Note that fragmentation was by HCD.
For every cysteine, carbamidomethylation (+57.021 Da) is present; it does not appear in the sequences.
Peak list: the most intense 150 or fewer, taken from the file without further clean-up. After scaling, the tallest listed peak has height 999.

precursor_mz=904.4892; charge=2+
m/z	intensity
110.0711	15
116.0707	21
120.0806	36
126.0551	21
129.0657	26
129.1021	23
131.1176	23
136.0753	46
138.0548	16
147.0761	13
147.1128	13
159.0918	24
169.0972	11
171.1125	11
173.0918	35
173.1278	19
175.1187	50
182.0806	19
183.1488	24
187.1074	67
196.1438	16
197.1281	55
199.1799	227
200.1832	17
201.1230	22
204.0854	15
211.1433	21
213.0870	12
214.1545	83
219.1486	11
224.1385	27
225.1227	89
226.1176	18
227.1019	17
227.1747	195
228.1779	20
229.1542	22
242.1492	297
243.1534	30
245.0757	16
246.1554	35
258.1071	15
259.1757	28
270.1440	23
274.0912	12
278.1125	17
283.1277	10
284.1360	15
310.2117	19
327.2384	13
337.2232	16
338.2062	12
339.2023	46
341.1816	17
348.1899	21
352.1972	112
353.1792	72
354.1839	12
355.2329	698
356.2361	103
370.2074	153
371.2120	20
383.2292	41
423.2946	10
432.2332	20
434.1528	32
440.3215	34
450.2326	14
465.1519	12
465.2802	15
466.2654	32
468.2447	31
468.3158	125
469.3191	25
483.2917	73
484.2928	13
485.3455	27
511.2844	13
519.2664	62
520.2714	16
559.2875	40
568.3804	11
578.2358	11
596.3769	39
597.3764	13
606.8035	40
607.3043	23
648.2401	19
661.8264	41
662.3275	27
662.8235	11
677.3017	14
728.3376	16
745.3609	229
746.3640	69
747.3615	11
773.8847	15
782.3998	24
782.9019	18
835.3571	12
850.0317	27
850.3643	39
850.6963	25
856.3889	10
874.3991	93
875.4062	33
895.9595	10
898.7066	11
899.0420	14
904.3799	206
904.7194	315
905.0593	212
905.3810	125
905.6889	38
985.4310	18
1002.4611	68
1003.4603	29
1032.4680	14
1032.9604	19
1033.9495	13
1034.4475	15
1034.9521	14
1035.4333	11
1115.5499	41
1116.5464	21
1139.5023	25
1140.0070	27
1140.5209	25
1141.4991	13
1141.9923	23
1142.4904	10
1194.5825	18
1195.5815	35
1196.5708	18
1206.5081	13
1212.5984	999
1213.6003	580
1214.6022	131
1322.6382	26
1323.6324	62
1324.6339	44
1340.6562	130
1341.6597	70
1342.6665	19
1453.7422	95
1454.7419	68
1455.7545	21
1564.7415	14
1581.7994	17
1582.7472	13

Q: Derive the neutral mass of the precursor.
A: 1806.964 Da. Working: subtract the proton mass 1.00728 from the m/z, then multiply by 2.

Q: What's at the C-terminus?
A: Arginine, i.e. R.

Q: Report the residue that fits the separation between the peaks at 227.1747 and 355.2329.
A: Gap of 128.0582 observed, consistent with residue mass 128.0586 for glutamine (Q).

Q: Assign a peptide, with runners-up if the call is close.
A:
- IIQLQPLQEPESWAR (99%)

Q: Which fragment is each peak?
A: 159.0918 (immonium W), 175.1187 (y1), 183.1488 (int(PL-CO)), 199.1799 (a2), 200.1832 (a2 isotope), 211.1433 (int(PL)), 214.1545 (int(IQ-CO)), 226.1176 (int(QP)), 227.1019 (int(EP)), 227.1747 (b2), 228.1779 (b2 isotope), 242.1492 (int(IQ)), 243.1534 (int(IQ) isotope), 246.1554 (y2), 258.1071 (int(QE)), 327.2384 (a3), 337.2232 (b3-H2O), 338.2062 (b3-NH3), 339.2023 (int(LQP)), 355.2329 (b3), 356.2361 (b3 isotope), 370.2074 (int(QLQ)), 371.2120 (int(QLQ) isotope), 432.2332 (y3), 440.3215 (a4), 468.2447 (int(PLQE)), 468.3158 (b4), 469.3191 (b4 isotope), 483.2917 (int(IQLQ)), 484.2928 (int(IQLQ) isotope), 519.2664 (y4), 520.2714 (y4 isotope), 568.3804 (a5), 596.3769 (b5), 597.3764 (b5 isotope), 606.8035 (y10 2+), 607.3043 (y10 2+ isotope), 661.8264 (y11-H2O 2+), 662.3275 (y11-H2O 2+ isotope), 662.8235 (y11-H2O 2+ 2nd isotope), 728.3376 (y6-NH3), 745.3609 (y6), 746.3640 (y6 isotope), 747.3615 (y6 2nd isotope), 782.3998 (y13-H2O 2+), 782.9019 (y13-H2O 2+ isotope), 856.3889 (y7-H2O), 874.3991 (y7), 875.4062 (y7 isotope), 985.4310 (y8-NH3), 1002.4611 (y8), 1003.4603 (y8 isotope), 1115.5499 (y9), 1116.5464 (y9 isotope), 1194.5825 (y10-H2O), 1195.5815 (y10-NH3), 1212.5984 (y10), 1213.6003 (y10 isotope), 1214.6022 (y10 2nd isotope), 1322.6382 (y11-H2O), 1323.6324 (y11-NH3), 1324.6339 (y11-NH3 isotope), 1340.6562 (y11), 1341.6597 (y11 isotope), 1342.6665 (y11 2nd isotope), 1453.7422 (y12), 1454.7419 (y12 isotope), 1455.7545 (y12 2nd isotope), 1581.7994 (y13)

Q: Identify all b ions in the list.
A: b2, b3, b4 and b5.

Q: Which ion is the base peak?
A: It is y10 at m/z 1212.5984: the last 10 residues (PLQEPESWAR), charge 1+.

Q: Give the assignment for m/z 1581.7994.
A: The peak at m/z 1581.7994 is y13: the last 13 residues (QLQPLQEPESWAR), charge 1+.

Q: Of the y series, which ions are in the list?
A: y1, y2, y3, y4, y6, y7, y8, y9, y10, y11, y12 and y13.